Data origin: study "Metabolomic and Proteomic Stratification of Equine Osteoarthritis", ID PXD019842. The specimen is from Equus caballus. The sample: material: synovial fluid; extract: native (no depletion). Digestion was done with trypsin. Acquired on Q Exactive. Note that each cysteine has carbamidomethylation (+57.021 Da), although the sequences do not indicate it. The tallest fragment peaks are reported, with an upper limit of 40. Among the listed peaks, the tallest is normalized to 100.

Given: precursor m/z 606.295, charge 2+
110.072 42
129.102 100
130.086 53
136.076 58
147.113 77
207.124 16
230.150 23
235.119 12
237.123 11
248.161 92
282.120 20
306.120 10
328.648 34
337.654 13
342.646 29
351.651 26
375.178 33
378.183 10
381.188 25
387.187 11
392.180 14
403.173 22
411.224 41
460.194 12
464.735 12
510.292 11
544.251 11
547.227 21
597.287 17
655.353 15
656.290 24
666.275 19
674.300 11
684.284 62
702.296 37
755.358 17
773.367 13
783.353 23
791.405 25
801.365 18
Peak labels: y1 (147.113), y2 (248.161), y3 (411.224), y4 (510.292), y7 (791.405), y8(2+) (464.735), b7 (702.296), b7(2+) (351.651), b8 (801.365), y1-H2O (129.102), y1-NH3 (130.086), y2-H2O (230.150), b4-H2O (403.173), b5-H2O (460.194), b6-H2O (547.227), b7-H2O (684.284), b7-H2O(2+) (342.646), b8-H2O (783.353), b8-H2O(2+) (392.180), a7 (674.300), a8 (773.367), prec-H2O(2+) (597.287), PH-CO internal (207.124), PH internal (235.119), HGS internal (282.120), GSHV internal (381.188), H immonium (110.072), Y immonium (136.076)
Proposed peptides:
* EGPHGSHVYTK (99%)
Chemical formula: C53H78N16O17
Matched intensity: 81%
From protein: Alpha-2-macroglobulin (A2M, F6RI47)
Taxon: Equus caballus
Order taken from the database: E1-P3, G5-H7